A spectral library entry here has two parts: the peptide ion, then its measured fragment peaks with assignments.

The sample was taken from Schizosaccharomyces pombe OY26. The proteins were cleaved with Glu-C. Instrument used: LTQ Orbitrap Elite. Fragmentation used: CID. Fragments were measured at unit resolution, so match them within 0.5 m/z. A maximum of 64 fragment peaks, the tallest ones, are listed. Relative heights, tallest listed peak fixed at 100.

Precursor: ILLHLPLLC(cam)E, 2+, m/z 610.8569
221.10 10
227.10 3 b2
251.03 4
266.96 19
268.07 7
273.22 5
274.26 10
280.96 12
285.15 4
290.03 15 y2-H2O
291.17 8
308.07 47 y2
309.26 7
355.04 100
356.04 32
371.25 4
387.16 4
415.02 6
421.15 8 y3
424.19 6
439.25 4
443.24 4
457.53 12 b8^2
466.52 7
477.35 18 b4
478.31 3 b4 isotope
480.77 33
481.57 7
488.92 3
515.04 4
523.55 16
534.32 3 y4
537.36 20 b9^2
538.13 10
545.30 4
546.23 4
562.36 9 a5
574.27 4
575.17 10
578.99 8
631.33 17 y5
632.51 5 y5 isotope
665.53 5
687.53 5 b6
708.73 4
715.28 4
723.13 4
728.62 4
737.65 4
744.40 4 y6
753.35 19
800.56 34 b7
801.64 19 b7 isotope
847.55 4
869.53 4
885.65 4 a8
913.61 82 b8
914.67 36 b8 isotope
960.52 12
961.80 8
994.46 6 y8
995.63 4 y8 isotope
1073.65 19 b9
1074.67 10 b9 isotope
Reliability: firm

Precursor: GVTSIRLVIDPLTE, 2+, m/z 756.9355
245.03 3
249.17 6 y2
308.15 2
312.16 4
326.20 6
344.20 3 y3-H2O
362.33 2
409.25 3
427.22 14
428.31 1
439.25 1
441.23 17 y4-H2O or b5-NH3
458.38 2
459.25 34 y4
460.34 4 y4 isotope
518.89 2
538.25 4
540.31 3
556.23 4 y5-H2O
569.56 2
574.31 44 y5
575.30 7 y5 isotope
576.36 3
577.45 3
614.38 6 b6
615.57 2 b6 isotope
618.06 3
623.85 2
624.79 2
627.28 5
632.89 6
633.91 2
661.28 4
669.33 2 y6-H2O
670.28 2
674.86 6
683.47 31 b13^2
684.11 5
687.38 10 y6
688.58 2
727.42 6 b7
728.51 1 b7 isotope
783.58 2
786.41 3 y7
798.45 1
826.47 32 b8
827.54 7 b8 isotope
846.99 2
898.56 2
899.60 5 y8
900.72 2 y8 isotope
939.59 100 b9
940.62 22 b9 isotope
955.59 4
956.42 2
1011.82 21
1012.59 19
1013.42 4
1036.66 1 b10-H2O
1054.63 72 b10
1055.66 26 y9
1151.69 2
1264.83 21 b12
1265.92 5 b12 isotope
Reliability: firm